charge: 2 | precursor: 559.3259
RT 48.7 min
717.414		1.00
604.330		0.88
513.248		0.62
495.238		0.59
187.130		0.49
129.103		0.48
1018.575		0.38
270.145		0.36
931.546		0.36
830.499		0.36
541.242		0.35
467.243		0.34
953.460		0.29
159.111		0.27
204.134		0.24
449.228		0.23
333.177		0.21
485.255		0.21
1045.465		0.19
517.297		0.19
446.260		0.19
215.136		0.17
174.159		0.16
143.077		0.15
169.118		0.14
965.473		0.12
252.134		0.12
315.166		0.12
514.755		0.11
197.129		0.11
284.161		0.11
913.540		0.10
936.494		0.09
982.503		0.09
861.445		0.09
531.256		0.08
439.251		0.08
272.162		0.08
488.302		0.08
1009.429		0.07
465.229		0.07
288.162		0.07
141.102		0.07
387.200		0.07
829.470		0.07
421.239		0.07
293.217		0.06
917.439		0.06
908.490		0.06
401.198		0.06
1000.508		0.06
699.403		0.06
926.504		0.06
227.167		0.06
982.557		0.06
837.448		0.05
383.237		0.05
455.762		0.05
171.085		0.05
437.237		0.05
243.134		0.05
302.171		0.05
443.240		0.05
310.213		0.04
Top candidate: VSTLLSALEGK (confidence 99%)
Mods: none; Theoretical neutral mass: 1116.6390 Da; Precursor error: -1.6 ppm; Share of listed intensity explained: 47%; Bonds covered: 9 of 10; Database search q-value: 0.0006; Observed mass: 1116.637 Da
Peak labels: 717.414 [y7]; 604.330 [y6]; 129.103 [y1-H2O]; 1018.575 [y10]; 270.145 [b3-H2O]; 931.546 [y9]; 830.499 [y8]; 159.111 [a2]; 204.134 [y2]; 333.177 [y3]; 517.297 [y5]; 446.260 [y4]; 315.166 [y3-H2O]; 284.161 [int(STL-H2O)]; 913.540 [y9-H2O]; 272.162 [int(LSA)]; 699.403 [y7-H2O]; 243.134 [int(LE)]; 302.171 [int(STL)]

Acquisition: Proteins were proteolysed with trypsin.